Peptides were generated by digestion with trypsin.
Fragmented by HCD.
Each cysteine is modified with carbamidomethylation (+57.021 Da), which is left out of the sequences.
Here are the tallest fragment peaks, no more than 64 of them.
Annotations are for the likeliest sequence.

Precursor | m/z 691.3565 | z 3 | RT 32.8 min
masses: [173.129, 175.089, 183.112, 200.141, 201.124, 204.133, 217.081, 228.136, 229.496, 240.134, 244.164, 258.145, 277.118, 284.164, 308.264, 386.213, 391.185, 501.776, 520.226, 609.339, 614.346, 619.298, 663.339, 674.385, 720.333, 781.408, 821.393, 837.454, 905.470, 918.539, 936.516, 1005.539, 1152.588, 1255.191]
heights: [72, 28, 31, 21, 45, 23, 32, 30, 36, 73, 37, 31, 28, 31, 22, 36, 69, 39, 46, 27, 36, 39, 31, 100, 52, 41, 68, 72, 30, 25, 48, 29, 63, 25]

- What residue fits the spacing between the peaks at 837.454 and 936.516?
  The difference is 99.062, which corresponds to valine (V), residue mass 99.068.

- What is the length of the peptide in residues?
  A total of 18 residues.

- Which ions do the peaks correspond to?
  173.13: internal VT-CO
183.11: internal VT-H2O
201.12: internal VT
217.08: internal SE
240.13: internal EK-H2O
258.15: internal EK
391.19: y3
520.23: y4
619.30: y5
674.39: b6
720.33: y6
821.39: y7
837.45: b7
905.47: b16²⁺
936.52: b8
1005.54: b9-H2O
1152.59: b10

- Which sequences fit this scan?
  {"KFLDGIYVSEVTTVEKDE": "99%"}

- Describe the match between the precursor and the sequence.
  Error in ppm: +5.6 (calculated m/z 691.3526).

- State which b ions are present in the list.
  b6, b7, b8, b10 and b16.

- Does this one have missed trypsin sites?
  It contains 2, located after K1 and K16.

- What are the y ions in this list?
  y3, y4, y5, y6 and y7.